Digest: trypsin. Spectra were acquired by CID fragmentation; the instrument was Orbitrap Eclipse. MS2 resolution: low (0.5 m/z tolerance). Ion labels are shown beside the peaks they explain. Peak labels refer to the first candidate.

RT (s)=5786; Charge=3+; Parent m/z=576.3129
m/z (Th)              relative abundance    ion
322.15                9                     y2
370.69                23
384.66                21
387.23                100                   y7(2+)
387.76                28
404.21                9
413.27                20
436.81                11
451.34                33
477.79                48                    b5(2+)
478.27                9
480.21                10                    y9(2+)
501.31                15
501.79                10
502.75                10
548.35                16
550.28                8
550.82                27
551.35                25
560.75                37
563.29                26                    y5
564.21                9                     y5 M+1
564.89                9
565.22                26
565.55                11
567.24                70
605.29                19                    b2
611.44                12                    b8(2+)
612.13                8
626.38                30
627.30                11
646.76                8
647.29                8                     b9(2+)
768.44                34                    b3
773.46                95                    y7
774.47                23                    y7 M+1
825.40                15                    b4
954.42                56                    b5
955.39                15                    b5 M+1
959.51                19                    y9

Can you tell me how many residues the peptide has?
The peptide has 12 residues.

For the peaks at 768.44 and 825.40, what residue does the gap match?
gap=56.96; residue=glycine (G); residue mass=57.02

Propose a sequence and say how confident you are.
(tmtpro)-NWYGEPLGALFR, 99%

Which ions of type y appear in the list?
y2, y5, y7 and y9.

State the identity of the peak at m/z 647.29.
For m/z 647.29, the assignment is b9(2+): the first 9 residues (NWYGEPLGA), charge 2+.